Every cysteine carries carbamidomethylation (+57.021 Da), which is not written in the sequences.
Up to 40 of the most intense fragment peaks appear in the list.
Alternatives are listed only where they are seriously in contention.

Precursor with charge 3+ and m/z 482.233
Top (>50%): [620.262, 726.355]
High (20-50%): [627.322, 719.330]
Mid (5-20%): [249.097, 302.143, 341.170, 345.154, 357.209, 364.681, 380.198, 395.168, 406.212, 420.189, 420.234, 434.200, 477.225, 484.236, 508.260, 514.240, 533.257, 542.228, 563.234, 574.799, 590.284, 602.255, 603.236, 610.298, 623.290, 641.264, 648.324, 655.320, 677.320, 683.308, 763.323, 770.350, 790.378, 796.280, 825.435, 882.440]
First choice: LEHQFAVGEDSGR
Confidence: 0.99
Matched intensity: 62%
Backbone bonds with an ion: 7 of 12
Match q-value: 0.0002
Protein: Lysosomal alpha-mannosidase (MAN2B1, O00754)
Precursor neutral mass: 1443.677 Da
Order taken from the database: L1-H3, D10-R13
Marked peaks:
- y3-NH3, 302.143
- b3, 380.198
- int(EHQ), 395.168
- y4, 434.200
- b4, 508.260
- y10(2+), 533.257
- y5, 563.234
- y6-H2O, 602.255
- y6-NH3, 603.236
- y6, 620.262
- a5, 627.322
- b5, 655.320
- y7, 719.330
- b6, 726.355
- y8, 790.378
- b7, 825.435
- b8, 882.440

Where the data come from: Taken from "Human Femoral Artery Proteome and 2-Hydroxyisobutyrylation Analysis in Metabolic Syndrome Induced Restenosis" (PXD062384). Species sampled: Homo sapiens. The digestion used trypsin. The experiment used timsTOF Pro as its mass spectrometer. Processing: isotope clusters collapsed and converted to charge 1; other peaks left as measured.